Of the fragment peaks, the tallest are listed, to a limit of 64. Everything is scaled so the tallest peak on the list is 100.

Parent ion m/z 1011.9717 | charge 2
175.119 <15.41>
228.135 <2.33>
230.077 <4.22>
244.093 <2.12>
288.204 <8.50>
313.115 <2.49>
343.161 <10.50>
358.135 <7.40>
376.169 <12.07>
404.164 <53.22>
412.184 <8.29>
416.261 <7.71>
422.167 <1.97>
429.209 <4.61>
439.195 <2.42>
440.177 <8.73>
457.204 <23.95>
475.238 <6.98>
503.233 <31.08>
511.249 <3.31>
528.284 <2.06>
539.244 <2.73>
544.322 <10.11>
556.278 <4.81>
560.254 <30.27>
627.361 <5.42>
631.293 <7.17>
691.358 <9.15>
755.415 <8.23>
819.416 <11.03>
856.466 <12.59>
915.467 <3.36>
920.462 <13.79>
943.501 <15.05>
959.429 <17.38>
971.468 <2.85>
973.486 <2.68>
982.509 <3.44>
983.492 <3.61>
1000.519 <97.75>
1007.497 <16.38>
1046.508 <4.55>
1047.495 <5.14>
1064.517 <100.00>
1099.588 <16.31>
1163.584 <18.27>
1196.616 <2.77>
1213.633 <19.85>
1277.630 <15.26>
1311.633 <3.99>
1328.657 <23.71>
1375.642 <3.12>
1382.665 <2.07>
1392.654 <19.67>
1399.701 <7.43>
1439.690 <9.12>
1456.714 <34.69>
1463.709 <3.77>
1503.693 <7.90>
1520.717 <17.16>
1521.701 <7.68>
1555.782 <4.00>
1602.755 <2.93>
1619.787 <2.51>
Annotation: y1 +R 175.119, y2 +I 288.204, y3 +Q 416.261, y4 +Q 544.322, y5 +M[Oxidation] 691.358, y6 +Q 819.416, y7 +T 920.462, y8 +S 1007.497, y9 +G 1064.517, y10 +V 1163.584, y11 +N 1277.630, y12 +D 1392.654, y14 +GA 1520.717, y15 +V 1619.787, b3 +C[Pyro-carbamidomethyl]FI 404.164, b4 +V 503.233, b5 +G 560.254, b6 +A 631.293, b9 +DNV 959.429, y5-CH4SO 627.361, y6-CH4SO 755.415, y7-CH4SO 856.466, y8-CH4SO 943.501, y9-CH4SO 1000.519, y9-H2O 1046.508, y9-NH3 1047.495, y10-CH4SO 1099.588, y11-CH4SO 1213.633, y12-CH4SO 1328.657, y12-NH3 1375.642, y13-CH4SO 1399.701, y14-CH4SO 1456.714, y14-NH3 1503.693, y15-CH4SO 1555.782, y15-NH3 1602.755, a3 376.169, a4 475.238, internal VGA 228.135, internal DN 230.077, internal GAD 244.093, internal VGAD 343.161, internal GADN 358.135
Top candidate: C[Pyro-carbamidomethyl]FIVGADNVGSTQM[Oxidation]QQIR (prob. 0.70)
Measured neutral mass: 2021.929 Da

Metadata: The study covers Spodoptera frugiperda and Trichoplusia ni. Sample conditions: strain: High Five; material: cells; extract: tryptic peptides, high pH reversed-phase prefractionated; method: MaxQuant Andromeda peak list, HCD FTMS. The sample was digested using trypsin. The peak lists were processed by MaxQuant, which moves fragments of known charge to their 1+ m/z.